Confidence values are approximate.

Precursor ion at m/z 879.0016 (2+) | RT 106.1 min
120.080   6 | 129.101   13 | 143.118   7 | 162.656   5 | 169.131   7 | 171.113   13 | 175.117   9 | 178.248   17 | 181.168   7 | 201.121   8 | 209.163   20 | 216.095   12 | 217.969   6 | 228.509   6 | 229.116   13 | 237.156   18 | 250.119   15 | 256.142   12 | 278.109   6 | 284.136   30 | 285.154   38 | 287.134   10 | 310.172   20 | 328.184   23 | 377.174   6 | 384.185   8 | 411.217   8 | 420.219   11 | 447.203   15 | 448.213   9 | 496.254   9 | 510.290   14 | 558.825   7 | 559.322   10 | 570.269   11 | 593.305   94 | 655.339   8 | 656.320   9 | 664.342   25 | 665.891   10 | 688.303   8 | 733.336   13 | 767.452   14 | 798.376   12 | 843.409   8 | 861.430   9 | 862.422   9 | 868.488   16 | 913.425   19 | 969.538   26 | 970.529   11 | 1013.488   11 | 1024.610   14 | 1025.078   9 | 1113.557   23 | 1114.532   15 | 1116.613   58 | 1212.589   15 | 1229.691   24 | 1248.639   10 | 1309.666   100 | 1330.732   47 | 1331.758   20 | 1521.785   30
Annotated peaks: y1 +R = 175.12, y7 = 767.45, y8 +T = 868.49, y9 +T = 969.54, y10 +F = 1116.61, y11 +I = 1229.69, y12 +T = 1330.73, b2 +ID = 229.12, b3 +V = 328.18, b3-H2O = 310.17, b5-H2O = 510.29, a2 = 201.12, F immonium = 120.08
Putative IDs:
1. IDVVTIFTTHATLLGR (high)
Mods: none
Elemental formula: C80H133N21O23
Calculated mass: 1755.9883 Da
Mass error: +0.2 ppm
Cleavages seen: 9 of 15
Order not shown by the fragments: I1-D2, H10-G15

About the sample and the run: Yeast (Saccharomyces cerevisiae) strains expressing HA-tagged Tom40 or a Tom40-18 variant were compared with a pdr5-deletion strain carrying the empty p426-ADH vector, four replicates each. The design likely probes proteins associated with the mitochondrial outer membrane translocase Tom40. enzyme=trypsin. Fragmented by HCD.